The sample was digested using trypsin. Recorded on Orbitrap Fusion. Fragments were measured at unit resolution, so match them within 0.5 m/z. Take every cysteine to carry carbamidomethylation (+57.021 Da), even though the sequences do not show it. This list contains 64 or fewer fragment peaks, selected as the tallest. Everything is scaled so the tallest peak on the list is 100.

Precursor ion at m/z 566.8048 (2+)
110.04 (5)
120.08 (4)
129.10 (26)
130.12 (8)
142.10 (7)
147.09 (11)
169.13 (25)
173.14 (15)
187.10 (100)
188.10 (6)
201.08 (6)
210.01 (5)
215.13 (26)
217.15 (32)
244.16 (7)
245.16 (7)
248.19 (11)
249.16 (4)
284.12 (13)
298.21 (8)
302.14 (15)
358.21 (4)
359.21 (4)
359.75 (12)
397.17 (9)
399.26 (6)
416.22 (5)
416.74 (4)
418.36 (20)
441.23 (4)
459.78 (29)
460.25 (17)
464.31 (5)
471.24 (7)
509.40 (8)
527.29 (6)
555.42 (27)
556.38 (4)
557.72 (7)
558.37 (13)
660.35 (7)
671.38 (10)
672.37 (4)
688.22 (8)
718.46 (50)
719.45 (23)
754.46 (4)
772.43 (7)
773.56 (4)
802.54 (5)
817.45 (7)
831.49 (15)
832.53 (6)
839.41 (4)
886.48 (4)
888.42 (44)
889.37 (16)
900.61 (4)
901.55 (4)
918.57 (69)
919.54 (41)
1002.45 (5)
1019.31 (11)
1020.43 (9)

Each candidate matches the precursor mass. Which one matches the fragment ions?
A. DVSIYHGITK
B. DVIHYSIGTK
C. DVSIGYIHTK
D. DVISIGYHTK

The answer is A, DVSIYHGITK. The matched b and y ions number 15 for A, 8 for B, 11 for C and 8 for D.

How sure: 99%
Fragment matches:
110.04: Imm-H
129.10: y1-H2O
147.09: y1
187.10: a2
215.13: b2
248.19: y2
284.12: b3-H2O
302.14: b3
359.75: y6^2+
397.17: b4-H2O
418.36: y4
459.78: y8^2+
509.40: y9^2+
555.42: y5
556.38: y5 iso1
718.46: y6
719.45: y6 iso1
754.46: b7-H2O
772.43: b7
831.49: y7
832.53: y7 iso1
900.61: y8-H2O
918.57: y8
919.54: y8 iso1